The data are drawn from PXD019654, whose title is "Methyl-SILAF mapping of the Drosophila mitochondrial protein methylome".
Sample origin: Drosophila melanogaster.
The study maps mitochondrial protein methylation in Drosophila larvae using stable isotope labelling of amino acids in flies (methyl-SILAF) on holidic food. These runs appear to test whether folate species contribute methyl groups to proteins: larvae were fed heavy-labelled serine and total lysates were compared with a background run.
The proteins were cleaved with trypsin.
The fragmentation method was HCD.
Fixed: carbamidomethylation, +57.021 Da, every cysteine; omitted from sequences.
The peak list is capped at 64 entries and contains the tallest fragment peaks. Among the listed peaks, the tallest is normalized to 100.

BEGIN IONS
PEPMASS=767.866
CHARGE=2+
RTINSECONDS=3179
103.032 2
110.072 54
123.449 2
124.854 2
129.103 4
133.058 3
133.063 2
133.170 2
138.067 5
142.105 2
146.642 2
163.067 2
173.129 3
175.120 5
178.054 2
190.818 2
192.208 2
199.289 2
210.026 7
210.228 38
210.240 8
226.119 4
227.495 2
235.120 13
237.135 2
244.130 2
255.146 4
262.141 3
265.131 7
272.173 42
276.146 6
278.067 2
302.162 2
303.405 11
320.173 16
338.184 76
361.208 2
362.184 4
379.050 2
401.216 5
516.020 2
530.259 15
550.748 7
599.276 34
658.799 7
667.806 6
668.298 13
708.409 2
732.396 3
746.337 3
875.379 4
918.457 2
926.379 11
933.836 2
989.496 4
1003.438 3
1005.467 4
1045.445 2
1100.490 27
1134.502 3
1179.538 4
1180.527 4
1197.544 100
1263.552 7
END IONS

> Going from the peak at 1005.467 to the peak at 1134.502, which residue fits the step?
They sit 129.035 apart, and that matches glutamate (E) (residue mass 129.043).

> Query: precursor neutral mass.
Multiplying (m/z − 1.00728) by 2 gives a neutral mass of 1533.717 Da.

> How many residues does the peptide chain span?
The peptide is 13 residues long.

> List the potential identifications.
#1 TVHPPQETDEEPR, confident

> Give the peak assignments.
y1 (175.120), y2 (272.173), y3 (401.216), y4 (530.259), y6 (746.337), y7 (875.379), y8 (1003.438), y9 (1100.490), y9(2+) (550.748), y10 (1197.544), y10(2+) (599.276), y11(2+) (667.806), b3 (338.184), b9 (1005.467), b10 (1134.502), b11 (1263.552), y2-NH3 (255.146), y10-H2O (1179.538), y10-NH3 (1180.527), y11-H2O(2+) (658.799), b3-H2O (320.173), a2 (173.129), int PQ (226.119), int HP (235.120), int VH (237.135), imm(H) (110.072)